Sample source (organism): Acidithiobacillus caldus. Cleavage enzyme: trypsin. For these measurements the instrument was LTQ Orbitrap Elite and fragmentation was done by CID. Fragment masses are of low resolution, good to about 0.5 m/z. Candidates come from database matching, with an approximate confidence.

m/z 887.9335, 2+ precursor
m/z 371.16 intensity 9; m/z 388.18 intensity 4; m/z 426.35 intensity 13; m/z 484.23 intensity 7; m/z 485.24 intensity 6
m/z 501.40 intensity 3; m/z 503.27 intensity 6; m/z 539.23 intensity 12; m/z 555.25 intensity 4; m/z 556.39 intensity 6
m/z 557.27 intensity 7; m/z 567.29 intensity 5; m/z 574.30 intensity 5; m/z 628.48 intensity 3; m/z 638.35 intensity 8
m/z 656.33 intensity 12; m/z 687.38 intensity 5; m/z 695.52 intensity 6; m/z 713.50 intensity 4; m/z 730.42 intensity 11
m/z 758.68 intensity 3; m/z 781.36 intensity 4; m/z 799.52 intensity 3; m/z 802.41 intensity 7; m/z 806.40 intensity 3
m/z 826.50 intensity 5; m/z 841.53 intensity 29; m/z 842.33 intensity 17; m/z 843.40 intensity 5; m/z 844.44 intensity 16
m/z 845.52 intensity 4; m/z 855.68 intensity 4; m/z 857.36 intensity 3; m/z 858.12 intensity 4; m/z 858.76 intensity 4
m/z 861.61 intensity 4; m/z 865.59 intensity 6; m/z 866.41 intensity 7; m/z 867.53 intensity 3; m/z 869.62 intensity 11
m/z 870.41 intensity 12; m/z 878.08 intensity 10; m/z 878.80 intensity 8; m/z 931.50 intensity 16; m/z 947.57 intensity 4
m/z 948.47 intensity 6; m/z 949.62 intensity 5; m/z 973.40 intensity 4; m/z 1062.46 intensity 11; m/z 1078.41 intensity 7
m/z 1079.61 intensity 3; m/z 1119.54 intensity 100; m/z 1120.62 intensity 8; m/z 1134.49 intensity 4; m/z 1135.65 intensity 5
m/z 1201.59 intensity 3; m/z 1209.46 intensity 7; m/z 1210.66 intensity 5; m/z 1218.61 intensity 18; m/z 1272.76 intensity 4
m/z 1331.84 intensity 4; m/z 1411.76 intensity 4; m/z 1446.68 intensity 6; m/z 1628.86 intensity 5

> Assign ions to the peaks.
503.27 [y4], 539.23 [b6-H2O], 556.39 [y5-H2O], 574.30 [y5], 628.48 [a7], 638.35 [b7-H2O], 656.33 [b7], 687.38 [y6], 802.41 [y7], 826.50 [b9-H2O], 844.44 [b9], 845.52 [b9 iso1], 931.50 [y8], 973.40 [b10], 1062.46 [y9], 1119.54 [y10], 1120.62 [y10 iso1], 1218.61 [y11], 1331.84 [y12], 1446.68 [y13]

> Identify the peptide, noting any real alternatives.
EAGADLVGMEDLAEQVK [99%]